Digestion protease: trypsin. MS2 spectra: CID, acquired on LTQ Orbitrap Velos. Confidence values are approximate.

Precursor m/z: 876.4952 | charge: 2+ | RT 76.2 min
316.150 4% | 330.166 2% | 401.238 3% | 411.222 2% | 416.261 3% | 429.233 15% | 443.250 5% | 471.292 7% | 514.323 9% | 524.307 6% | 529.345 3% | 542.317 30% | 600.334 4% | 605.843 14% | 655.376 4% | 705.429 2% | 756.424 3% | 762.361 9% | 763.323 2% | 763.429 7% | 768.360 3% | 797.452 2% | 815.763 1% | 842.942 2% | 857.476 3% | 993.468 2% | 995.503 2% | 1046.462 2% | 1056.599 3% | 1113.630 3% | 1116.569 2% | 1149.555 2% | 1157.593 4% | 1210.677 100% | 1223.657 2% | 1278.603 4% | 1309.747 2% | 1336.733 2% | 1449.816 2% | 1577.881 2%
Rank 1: IITDVPGPESTLLLQR
Match confidence: 0.99
Calculated mass: 1750.9829 Da; Precursor error: -4.0 ppm; Intensity explained: 76%; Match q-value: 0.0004; Measured neutral mass: 1750.976 Da; Residues the ladder does not order: I1-D4, P8-L12
Annotated peaks:
internal TDV: 316.150
internal ITD: 330.166
y(3): 416.261
internal ITDV: 429.233
b(4): 443.250
a(5): 514.323
b(5)-H2O: 524.307
y(4): 529.345
b(5): 542.317
y(11)^2: 605.843
y(12)^2: 655.376
y(9): 1056.599
y(10): 1113.630
y(11): 1210.677
b(12): 1223.657
y(12): 1309.747
b(13): 1336.733
b(14): 1449.816
b(15): 1577.881